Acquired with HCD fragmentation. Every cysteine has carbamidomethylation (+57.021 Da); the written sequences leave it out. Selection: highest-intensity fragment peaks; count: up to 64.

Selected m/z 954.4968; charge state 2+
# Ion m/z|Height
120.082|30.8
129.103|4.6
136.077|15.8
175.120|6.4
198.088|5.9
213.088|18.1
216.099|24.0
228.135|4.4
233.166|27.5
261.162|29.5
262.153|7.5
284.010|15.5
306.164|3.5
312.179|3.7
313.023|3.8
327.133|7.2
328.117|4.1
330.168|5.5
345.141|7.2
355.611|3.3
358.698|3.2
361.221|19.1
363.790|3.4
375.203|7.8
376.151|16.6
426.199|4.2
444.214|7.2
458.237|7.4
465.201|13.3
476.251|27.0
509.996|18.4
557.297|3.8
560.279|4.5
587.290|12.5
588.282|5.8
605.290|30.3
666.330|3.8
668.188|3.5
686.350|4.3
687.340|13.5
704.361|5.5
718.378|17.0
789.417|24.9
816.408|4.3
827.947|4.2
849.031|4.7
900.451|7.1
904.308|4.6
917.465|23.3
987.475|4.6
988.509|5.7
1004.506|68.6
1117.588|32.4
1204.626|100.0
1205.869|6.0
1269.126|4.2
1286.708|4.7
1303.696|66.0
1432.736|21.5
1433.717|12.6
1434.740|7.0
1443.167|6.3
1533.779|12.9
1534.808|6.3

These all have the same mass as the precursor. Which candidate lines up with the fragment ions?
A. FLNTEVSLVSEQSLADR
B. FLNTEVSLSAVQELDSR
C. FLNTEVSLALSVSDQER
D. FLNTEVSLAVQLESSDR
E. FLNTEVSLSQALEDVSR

E
Matching the b and y ions to the spectrum gives 12 for A, 14 for B, 12 for C, 12 for D and 17 for E.

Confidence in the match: very high, 99%
Matched peaks: 120.082: immonium F, 175.120: y(1), 198.088: int(NT-18), 216.099: int(NT), 228.135: int(LN), 233.166: a(2), 261.162: b(2), 262.153: y(2), 327.133: int(NTE-18), 330.168: int(TEV), 345.141: int(NTE), 361.221: y(3), 375.203: b(3), 444.214: int(NTEV), 458.237: b(4)-18, 476.251: b(4), 587.290: b(5)-18, 605.290: b(5), 686.350: b(6)-18, 687.340: b(6)-17, 704.361: b(6), 718.378: y(6), 789.417: y(7), 900.451: y(8)-17, 917.465: y(8), 987.475: y(9)-17, 1004.506: y(9), 1117.588: y(10), 1204.626: y(11), 1303.696: b(12), 1432.736: b(13), 1533.779: y(14)